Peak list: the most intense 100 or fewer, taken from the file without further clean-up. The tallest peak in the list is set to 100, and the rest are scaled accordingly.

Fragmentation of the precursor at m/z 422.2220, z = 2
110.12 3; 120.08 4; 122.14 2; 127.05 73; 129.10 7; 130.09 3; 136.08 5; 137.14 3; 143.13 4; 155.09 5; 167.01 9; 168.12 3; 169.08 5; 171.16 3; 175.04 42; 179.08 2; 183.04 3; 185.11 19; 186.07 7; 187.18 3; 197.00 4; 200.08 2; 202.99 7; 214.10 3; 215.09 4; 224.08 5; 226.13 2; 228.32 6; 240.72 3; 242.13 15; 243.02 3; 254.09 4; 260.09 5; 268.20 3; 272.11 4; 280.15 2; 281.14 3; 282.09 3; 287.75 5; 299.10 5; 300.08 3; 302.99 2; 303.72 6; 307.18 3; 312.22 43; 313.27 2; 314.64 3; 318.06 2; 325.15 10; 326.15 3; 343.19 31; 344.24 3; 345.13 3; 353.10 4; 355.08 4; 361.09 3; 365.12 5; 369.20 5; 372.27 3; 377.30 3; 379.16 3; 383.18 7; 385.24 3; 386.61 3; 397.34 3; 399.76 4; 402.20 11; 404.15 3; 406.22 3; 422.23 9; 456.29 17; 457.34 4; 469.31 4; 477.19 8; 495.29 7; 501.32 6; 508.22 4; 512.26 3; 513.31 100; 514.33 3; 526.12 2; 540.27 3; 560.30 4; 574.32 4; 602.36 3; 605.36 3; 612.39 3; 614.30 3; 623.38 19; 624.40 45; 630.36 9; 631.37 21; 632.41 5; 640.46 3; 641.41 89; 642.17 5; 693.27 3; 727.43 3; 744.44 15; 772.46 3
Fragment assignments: 242.13 -> y2; 343.19 -> y3; 456.29 -> y4; 513.31 -> y5; 641.41 -> y6; 772.46 -> y7; 202.99 -> b2; 501.32 -> b5; 602.36 -> b6; 325.15 -> y3-H2O; 495.29 -> y5-H2O; 623.38 -> y6-H2O; 312.22 -> y6-H2O++; 175.04 -> a2; 631.37 -> a7; 185.11 -> y1 or b2-H2O; 457.34 -> y4 isotope; 514.33 -> y5 isotope
Best match: AMQGLTGR[+10.0083]
How sure: high
Mods: a heavy SILAC label on R8
Elemental formula: C27[13C]6H60N8[15N]4O11S
Calculated monoisotopic mass: 842.4308 Da
Precursor mass error: -1.6 ppm
Backbone bonds with an ion: 6 of 7
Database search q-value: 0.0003
Taxon: Homo sapiens
Measured neutral mass: 842.429 Da

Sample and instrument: Species sampled: Homo sapiens. Enzymatic digestion was performed using trypsin. Acquisition: HCD on Orbitrap Ascend. The fragment scans are low resolution (about ±0.5 m/z).